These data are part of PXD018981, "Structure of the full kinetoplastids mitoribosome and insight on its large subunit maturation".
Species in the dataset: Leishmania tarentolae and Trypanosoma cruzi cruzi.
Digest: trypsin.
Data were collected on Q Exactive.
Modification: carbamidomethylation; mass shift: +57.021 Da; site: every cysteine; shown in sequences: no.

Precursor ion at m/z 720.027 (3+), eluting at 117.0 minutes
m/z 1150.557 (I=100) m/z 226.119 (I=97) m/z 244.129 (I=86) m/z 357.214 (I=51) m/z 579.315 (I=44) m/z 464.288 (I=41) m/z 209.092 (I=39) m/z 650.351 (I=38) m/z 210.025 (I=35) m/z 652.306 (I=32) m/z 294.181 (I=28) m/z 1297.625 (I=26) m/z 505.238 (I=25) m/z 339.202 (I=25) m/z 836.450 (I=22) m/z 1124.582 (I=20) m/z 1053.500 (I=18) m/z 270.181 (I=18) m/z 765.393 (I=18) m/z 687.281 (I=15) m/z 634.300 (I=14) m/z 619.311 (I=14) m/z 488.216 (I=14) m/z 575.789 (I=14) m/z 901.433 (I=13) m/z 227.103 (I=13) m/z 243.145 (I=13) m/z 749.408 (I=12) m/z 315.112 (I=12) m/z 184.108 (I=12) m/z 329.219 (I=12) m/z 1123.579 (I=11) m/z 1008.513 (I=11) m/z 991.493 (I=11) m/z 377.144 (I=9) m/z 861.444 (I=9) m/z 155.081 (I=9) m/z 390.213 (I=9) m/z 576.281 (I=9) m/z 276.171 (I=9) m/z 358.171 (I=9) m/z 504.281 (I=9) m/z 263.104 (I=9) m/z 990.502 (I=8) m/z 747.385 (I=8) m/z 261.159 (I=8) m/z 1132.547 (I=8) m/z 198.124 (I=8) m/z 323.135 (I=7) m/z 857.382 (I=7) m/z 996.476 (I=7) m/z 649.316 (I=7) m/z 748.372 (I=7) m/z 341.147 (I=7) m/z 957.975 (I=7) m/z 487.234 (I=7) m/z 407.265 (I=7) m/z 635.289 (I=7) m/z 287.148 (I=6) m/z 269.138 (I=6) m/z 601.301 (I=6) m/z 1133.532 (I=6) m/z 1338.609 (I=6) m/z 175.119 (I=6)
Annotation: 294.181 = y2; 407.265 = y3; 464.288 = y4; 579.315 = y5; 650.351 = y6; 836.450 = y8; 996.476 = y9; 1053.500 = y10; 1150.557 = y11; 1297.625 = y12; 649.316 = y12++; 901.433 = y16++; 957.975 = y17++; 244.129 = b2; 357.214 = b3; 504.281 = b4; 619.311 = b5; 861.444 = b7; 1008.513 = b8; 276.171 = y2-H2O; 1132.547 = y11-H2O; 1133.532 = y11-NH3; 226.119 = b2-H2O; 227.103 = b2-NH3; 339.202 = b3-H2O; 601.301 = b5-H2O; 358.171 = b6-H2O++; 990.502 = b8-H2O; 991.493 = b8-NH3; 329.219 = a3; 155.081 = internal-PG; 243.145 = internal-NK; 261.159 = internal-IF; 263.104 = internal-FD; 315.112 = internal-PGC; 377.144 = internal-FDN; 390.213 = internal-NKF; 505.238 = internal-FDNK
ID: DKIFDNKFPGCSVAN(deam)GLFK - confident
Modifications: deamidation on N15 | Formula: C98H148N24O29S | Matched intensity: 71% | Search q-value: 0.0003 | Organism: Leishmania tarentolae | Precursor neutral mass: 2157.059 Da